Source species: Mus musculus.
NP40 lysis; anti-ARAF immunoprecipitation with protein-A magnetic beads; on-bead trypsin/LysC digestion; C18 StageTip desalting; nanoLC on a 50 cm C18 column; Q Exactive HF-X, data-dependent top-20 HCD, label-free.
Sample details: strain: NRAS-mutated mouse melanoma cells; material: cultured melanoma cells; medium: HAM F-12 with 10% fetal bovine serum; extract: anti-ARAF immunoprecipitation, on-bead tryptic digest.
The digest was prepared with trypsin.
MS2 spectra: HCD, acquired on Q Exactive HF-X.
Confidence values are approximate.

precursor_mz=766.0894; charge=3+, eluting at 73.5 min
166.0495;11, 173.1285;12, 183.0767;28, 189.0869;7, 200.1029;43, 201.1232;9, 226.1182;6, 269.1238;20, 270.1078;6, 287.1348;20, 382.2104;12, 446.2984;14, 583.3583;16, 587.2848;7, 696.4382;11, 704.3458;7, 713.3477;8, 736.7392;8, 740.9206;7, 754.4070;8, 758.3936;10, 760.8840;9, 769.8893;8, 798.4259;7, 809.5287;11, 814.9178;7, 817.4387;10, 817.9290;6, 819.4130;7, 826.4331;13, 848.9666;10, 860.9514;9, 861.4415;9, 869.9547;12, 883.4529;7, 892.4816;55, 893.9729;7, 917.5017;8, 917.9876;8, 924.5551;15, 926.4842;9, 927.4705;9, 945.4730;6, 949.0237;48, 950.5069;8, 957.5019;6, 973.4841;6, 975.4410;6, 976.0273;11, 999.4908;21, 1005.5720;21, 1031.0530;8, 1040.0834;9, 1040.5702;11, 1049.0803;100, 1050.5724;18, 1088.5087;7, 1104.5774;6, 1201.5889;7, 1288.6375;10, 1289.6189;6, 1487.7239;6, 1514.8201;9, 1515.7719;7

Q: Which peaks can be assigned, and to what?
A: 173.1285 SL-CO internal | 183.0767 b2-NH3 | 189.0869 ST internal | 200.1029 b2 | 201.1232 SL internal | 269.1238 b3-H2O | 270.1078 b3-NH3 | 287.1348 b3 | 382.2104 b4-H2O | 446.2984 y4 | 583.3583 y5 | 696.4382 y6 | 740.9206 y13^2 | 809.5287 y7 | 848.9666 y15^2 | 892.4816 y16^2 | 924.5551 y8 | 949.0237 y17^2 | 1005.5720 y18^2 | 1040.0834 y19-H2O^2 | 1040.5702 y19-NH3^2 | 1049.0803 y19^2 | 1104.5774 y20-NH3^2 | 1487.7239 b14

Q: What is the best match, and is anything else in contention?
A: AQSLLSTDREASIDILHSIVK
Estimated probability: 99%
Runners-up: n/a

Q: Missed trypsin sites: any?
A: 1 skipped, after R9.

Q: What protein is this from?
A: 26S proteasome non-ATPase regulatory subunit 11 (Psmd11, Q8BG32), residues 12 to 32.